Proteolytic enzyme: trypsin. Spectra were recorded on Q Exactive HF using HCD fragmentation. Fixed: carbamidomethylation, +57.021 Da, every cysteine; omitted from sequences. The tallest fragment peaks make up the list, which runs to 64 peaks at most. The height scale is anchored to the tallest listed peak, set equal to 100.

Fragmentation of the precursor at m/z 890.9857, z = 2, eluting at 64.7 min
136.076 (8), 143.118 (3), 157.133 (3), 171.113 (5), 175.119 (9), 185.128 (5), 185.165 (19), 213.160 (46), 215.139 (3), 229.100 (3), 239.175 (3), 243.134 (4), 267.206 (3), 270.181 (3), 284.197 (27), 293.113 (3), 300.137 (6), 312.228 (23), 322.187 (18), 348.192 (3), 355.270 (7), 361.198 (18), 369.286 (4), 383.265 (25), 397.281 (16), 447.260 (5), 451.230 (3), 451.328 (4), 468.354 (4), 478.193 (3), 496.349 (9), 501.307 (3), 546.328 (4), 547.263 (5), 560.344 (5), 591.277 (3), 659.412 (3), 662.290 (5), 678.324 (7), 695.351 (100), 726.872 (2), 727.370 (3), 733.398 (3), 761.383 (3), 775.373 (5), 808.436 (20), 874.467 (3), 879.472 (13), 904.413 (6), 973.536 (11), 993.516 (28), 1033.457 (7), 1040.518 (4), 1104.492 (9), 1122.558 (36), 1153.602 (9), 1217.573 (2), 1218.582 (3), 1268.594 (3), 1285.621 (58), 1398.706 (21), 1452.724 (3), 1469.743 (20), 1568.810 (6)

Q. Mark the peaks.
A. [(136.08, "immonium Y"), (143.12, "int VA-CO"), (157.13, "int AL-CO"), (171.11, "int VA"), (175.12, "y1"), (185.13, "int AL"), (185.17, "a2"), (213.16, "b2"), (284.20, "int LVA"), (293.11, "int YE"), (312.23, "b3"), (322.19, "y2"), (348.19, "int ALY"), (355.27, "a4"), (383.27, "b4"), (397.28, "int LVAL"), (447.26, "int VALY"), (451.23, "y3"), (468.35, "a5"), (478.19, "int YENA"), (496.35, "b5"), (659.41, "b6"), (678.32, "y5-NH3"), (695.35, "y5"), (808.44, "y6"), (879.47, "y7"), (973.54, "b9"), (993.52, "y8"), (1122.56, "y9"), (1268.59, "y10-NH3"), (1285.62, "y10"), (1398.71, "y11"), (1452.72, "y12-NH3"), (1469.74, "y12"), (1568.81, "y13")]

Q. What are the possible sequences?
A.
  VLVALYENAIPFEFR | 99%